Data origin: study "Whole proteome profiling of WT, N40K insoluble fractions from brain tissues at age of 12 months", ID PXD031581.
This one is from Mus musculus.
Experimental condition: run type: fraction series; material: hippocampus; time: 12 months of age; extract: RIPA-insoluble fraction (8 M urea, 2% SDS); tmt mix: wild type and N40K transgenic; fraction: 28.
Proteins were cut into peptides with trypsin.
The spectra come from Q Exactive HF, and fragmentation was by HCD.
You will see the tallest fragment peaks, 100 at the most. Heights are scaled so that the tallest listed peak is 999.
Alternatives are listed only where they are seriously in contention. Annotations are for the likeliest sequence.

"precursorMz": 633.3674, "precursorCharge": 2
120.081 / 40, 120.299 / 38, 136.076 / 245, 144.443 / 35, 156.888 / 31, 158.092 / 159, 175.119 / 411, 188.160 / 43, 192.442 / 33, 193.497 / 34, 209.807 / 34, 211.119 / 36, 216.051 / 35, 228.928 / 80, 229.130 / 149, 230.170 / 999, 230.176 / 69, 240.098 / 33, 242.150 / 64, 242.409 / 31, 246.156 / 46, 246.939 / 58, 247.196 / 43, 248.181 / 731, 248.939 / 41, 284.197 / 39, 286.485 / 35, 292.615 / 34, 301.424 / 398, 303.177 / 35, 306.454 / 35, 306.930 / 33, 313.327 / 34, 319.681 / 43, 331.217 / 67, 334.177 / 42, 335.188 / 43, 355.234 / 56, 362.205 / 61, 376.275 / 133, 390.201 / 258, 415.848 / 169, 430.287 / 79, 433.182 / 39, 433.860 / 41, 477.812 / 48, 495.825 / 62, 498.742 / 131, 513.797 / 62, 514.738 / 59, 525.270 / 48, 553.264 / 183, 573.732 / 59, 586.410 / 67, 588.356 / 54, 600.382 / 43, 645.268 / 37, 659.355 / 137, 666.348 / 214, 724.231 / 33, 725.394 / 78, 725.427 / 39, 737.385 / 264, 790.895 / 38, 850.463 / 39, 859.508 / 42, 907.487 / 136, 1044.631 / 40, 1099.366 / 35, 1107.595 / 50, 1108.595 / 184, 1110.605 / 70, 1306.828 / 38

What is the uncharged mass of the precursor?
Subtract 1.00728 from the m/z and multiply the result by 2: 1264.720 Da.

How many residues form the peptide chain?
Its length is 9 residues.

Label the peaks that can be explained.
175.119 = y1, 246.156 = y2, 600.382 = y6, 390.201 = b1, 553.264 = b2, 666.348 = b3, 737.385 = b4, 850.463 = b5, 907.487 = b6, 158.092 = y1-17, 229.130 = y2-17, 859.508 = y8-17, 362.205 = a1, 525.270 = a2, 242.150 = int. ALG, 284.197 = int. LGL, 355.234 = int. IALG, 136.076 = Imm-Y, 230.170 = cleaved tag

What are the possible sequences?
(tmt)-C(cam)YIALGLAR
Estimated confidence: very strong

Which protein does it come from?
SPRY domain containing 3 (Spryd3, E9Q9B3), residues 272 to 280.

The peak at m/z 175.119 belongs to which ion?
That's y1 at m/z 175.119, in other words the last residue (R), charge 1+.